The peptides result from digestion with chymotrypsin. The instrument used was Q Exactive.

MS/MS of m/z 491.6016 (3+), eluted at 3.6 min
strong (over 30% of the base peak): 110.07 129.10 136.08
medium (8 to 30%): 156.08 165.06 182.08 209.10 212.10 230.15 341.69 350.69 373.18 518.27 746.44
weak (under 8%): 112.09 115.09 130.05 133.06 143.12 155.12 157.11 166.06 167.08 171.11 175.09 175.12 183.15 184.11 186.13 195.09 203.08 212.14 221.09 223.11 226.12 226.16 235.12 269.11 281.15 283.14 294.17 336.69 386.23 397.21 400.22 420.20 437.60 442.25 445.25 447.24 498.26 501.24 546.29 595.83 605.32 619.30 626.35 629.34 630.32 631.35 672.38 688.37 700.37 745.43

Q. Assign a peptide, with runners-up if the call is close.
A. PNAHGKEIKTKSY
Confidence: 0.99
Other contenders: none

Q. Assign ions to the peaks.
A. 110.07 (imm. H), 136.08 (imm. Y), 182.08 (y1), 184.11 (a2), 212.10 (b2), 269.11 (y2), 283.14 (b3), 397.21 (y3), 420.20 (b4), 498.26 (y4), 595.83 (y10++), 605.32 (b6), 626.35 (y5), 631.35 (y11++), 688.37 (y12++)

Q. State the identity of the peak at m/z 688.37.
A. Peak m/z 688.37 -> y12++: the last 12 residues (NAHGKEIKTKSY), charge 2+.

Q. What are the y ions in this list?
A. y1, y2, y3, y4, y5, y10, y11 and y12.

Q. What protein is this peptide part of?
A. Putative Nitrite oxidoreductase, alpha subunit (NITMOv2_4534, A0A0K2GIY8), residues 597 to 609; the same sequence is also encoded elsewhere (other genes: 3).

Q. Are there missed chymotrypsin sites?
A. None were missed.